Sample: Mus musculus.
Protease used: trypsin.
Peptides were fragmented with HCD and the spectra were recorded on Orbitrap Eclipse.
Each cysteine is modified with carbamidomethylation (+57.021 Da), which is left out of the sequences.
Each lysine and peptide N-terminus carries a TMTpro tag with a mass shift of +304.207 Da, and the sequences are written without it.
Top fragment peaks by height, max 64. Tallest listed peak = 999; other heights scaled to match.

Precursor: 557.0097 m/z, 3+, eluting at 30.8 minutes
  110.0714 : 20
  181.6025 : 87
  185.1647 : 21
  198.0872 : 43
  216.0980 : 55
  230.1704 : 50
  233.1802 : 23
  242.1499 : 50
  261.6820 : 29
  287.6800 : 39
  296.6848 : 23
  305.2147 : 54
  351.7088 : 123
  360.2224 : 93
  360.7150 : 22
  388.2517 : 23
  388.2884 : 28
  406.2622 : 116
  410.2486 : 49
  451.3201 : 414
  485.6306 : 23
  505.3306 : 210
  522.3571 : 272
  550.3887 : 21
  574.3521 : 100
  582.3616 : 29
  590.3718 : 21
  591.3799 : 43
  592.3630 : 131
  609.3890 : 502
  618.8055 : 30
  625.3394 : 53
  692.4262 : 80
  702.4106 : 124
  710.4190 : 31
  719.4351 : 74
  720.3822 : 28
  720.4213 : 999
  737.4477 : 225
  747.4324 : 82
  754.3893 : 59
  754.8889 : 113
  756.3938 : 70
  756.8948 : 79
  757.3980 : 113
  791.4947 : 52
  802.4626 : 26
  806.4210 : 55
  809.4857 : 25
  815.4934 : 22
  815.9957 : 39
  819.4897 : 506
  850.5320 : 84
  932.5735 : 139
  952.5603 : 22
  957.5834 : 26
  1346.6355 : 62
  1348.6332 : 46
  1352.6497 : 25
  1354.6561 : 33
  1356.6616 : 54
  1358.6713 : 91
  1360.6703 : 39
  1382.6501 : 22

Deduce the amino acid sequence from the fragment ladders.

The uncharged mass of the precursor at m/z 557.0097 (3+) is 1668.007 Da.

The y series is read from the C-terminus and starts from water plus a proton (19.018):
y1 451.3201: +432.3023 = K(+304.21)
y2 522.3571: +71.0370 = A
y3 609.3890: +87.0319 = S
y4 737.4477: +128.0587 = Q
y5 850.5320: +113.0843 = L/I
MH+ exceeds the last y ion by 818.48, corresponding to unidentified residues

b ladder, starting at 1.007 for a proton, read from the N-terminus:
b1 406.2622: +405.2549 = T with the terminal +304.21
b2 505.3306: +99.0684 = V
b3 592.3630: +87.0324 = S
b4 720.4213: +128.0583 = Q
b5 819.4897: +99.0684 = V
b6 932.5735: +113.0838 = L/I

Peptide matched to the spectrum: TVSQVLQSAK, computed mass 1668.007 Da. The steps do not tell L from I, so the letters chosen there are not shown by the ladders.

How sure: 99%
Ion assignments: {"y1": 451.3201, "y2": 522.3571, "y2^2+": 261.6820, "y3": 609.3890, "y4": 737.4477, "y5": 850.5320, "b1": 406.2622, "b2": 505.3306, "b3": 592.3630, "b4": 720.4213, "b5": 819.4897, "b6": 932.5735, "y3-H2O": 591.3799, "y3-NH3^2+": 296.6848, "y4-H2O": 719.4351, "y4-H2O^2+": 360.2224, "y4-NH3^2+": 360.7150, "b3-H2O": 574.3521, "b4-H2O": 702.4106, "b5-NH3": 802.4626, "a4": 692.4262, "a5": 791.4947, "int. SQ-H2O": 198.0872, "int. SQ": 216.0980, "int. LQ": 242.1499, "intact tag": 305.2147}